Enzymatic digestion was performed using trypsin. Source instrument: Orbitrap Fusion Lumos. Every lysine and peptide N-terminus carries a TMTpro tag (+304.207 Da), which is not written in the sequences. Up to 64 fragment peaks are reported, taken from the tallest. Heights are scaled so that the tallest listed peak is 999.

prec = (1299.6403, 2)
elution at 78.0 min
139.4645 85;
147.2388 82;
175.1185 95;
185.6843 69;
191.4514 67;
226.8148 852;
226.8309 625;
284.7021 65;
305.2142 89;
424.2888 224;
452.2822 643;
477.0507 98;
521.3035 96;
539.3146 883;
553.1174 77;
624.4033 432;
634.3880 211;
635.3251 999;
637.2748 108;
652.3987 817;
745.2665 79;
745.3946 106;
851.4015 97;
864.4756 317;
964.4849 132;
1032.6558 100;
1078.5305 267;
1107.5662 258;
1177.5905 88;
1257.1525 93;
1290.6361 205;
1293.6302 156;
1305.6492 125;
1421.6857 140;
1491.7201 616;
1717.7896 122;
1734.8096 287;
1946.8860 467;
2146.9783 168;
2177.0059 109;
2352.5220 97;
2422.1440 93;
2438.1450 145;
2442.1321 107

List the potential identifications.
{"FSLPDQDGEQVNLTDFQGQR": "99%"}

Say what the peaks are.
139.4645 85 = unknown;
147.2388 82 = unknown;
175.1185 95 = y1;
185.6843 69 = unknown;
191.4514 67 = unknown;
226.8148 852 = unknown;
226.8309 625 = unknown;
284.7021 65 = unknown;
305.2142 89 = tag ion;
424.2888 224 = a1;
452.2822 643 = b1;
477.0507 98 = unknown;
521.3035 96 = b2-18;
539.3146 883 = b2;
553.1174 77 = unknown;
624.4033 432 = a3;
634.3880 211 = b3-18;
635.3251 999 = y5;
637.2748 108 = unknown;
652.3987 817 = b3;
745.2665 79 = unknown;
745.3946 106 = unknown;
851.4015 97 = y7;
864.4756 317 = b5;
964.4849 132 = y8;
1032.6558 100 = unknown;
1078.5305 267 = y9;
1107.5662 258 = b7;
1177.5905 88 = y10;
1257.1525 93 = unknown;
1290.6361 205 = precursor-18^2;
1293.6302 156 = b9;
1305.6492 125 = y11;
1421.6857 140 = b10;
1491.7201 616 = y13;
1717.7896 122 = y15-17;
1734.8096 287 = y15;
1946.8860 467 = y17;
2146.9783 168 = y19;
2177.0059 109 = unknown;
2352.5220 97 = unknown;
2422.1440 93 = unknown;
2438.1450 145 = unknown;
2442.1321 107 = unknown

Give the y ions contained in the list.
y1, y5, y7, y8, y9, y10, y11, y13, y15, y17 and y19.